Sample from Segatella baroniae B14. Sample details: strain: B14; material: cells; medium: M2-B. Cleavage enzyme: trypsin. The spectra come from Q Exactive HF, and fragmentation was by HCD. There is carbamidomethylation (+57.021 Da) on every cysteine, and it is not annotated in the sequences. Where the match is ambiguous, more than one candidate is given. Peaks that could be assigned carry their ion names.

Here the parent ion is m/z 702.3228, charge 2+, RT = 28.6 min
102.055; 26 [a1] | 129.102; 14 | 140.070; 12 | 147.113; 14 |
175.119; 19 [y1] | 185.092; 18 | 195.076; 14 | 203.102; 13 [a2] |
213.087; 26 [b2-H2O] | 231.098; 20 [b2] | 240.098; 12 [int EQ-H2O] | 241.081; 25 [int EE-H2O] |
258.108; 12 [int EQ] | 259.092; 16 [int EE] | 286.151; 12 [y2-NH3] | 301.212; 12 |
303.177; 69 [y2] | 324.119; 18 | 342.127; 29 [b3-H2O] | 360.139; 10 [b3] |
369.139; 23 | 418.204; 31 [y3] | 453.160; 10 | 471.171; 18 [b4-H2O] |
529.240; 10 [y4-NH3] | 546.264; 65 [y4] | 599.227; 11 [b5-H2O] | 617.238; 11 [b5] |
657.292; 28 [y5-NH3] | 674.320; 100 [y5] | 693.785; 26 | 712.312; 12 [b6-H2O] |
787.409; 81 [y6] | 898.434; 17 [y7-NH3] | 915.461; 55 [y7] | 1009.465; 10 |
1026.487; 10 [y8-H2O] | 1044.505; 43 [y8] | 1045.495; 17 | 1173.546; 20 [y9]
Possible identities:
1) ETEEQLQQDQR | 99%
Mods: none
Chemical formula: C55H90N18O25
Mass error: -1.0 ppm
Share of listed intensity explained: 81%
Cleavages seen: 9 of 10
Protein match: Transporter, MscS family (PBR_0683, D8DWP3)
Species: Segatella baroniae